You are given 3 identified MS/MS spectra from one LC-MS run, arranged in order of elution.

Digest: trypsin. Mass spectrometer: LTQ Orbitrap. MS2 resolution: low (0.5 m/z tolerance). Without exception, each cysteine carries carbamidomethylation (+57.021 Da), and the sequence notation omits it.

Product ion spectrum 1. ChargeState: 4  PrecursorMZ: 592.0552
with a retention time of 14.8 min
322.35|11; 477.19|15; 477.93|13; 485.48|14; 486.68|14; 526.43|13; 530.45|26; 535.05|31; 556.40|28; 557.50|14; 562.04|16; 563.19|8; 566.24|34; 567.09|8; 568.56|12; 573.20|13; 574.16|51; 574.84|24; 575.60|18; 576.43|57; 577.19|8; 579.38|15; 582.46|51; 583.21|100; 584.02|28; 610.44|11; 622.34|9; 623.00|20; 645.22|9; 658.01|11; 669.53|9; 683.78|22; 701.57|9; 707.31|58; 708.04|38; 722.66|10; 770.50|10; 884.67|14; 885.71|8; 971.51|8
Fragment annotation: y9^2 (530.45) | y10^2 (566.24) | y12^2 (658.01) | y13^2 (722.66) | y19^3 (707.31) | b9^2 (526.43) | b10^2 (562.04) | y6-17 (770.50) | y11^2 or y5-18 (622.34)
Ranked matches: {"M(ox)VADVDM(ox)KEALASGQFRPLVR": 0.85}
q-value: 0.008
Measured neutral mass: 2364.192 Da

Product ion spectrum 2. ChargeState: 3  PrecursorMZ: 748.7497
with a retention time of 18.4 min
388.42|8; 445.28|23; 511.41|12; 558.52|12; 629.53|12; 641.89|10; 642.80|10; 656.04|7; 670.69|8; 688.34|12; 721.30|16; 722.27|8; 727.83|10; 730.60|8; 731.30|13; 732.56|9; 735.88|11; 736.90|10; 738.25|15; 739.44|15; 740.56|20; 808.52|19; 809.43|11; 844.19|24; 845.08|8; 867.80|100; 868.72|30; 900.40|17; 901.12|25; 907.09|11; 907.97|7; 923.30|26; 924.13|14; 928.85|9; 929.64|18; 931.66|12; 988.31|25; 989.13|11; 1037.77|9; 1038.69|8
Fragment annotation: y3 (388.42) | y4 (445.28) | y5 (558.52) | y6 (629.53) | y16^2 (867.80) | y18^2 (988.31) | y19^2 (1037.77) | b5 (511.41) | b15^2 (808.52) | b16^2 (844.19) | y17^2 or a9 (931.66)
Ranked matches: {"VAVLQPTLHPTSEELAIGNVR": 0.90}
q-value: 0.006
Measured neutral mass: 2243.227 Da

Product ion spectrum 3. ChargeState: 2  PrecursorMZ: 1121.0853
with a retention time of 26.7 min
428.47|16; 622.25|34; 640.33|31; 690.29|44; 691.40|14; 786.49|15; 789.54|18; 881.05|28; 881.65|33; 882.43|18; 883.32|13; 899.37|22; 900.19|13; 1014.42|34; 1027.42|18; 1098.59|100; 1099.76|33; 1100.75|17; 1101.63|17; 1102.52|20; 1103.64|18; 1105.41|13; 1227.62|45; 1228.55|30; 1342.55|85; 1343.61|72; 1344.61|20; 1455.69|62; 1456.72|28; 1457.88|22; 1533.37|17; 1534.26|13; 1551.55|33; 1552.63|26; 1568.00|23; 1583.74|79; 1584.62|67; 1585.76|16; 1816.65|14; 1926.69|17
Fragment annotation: y6 (690.29) | y7 (789.54) | y10 (1098.59) | y11 (1227.62) | y12 (1342.55) | y13 (1455.69) | y14 (1583.74) | b9 (899.37) | b10 (1014.42) | b7-18 (640.33) | y6 M+1 (691.40) | b9 M+1 (900.19) | y10 M+1 (1099.76) | y11 M+1 (1228.55) | y12 M+1 (1343.61) | y13 M+1 (1456.72) | y14 M+1 (1584.62)
Ranked matches: {"EAGAETVQIDEPVLVFDLPAK": 0.90}
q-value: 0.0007
Measured neutral mass: 2240.156 Da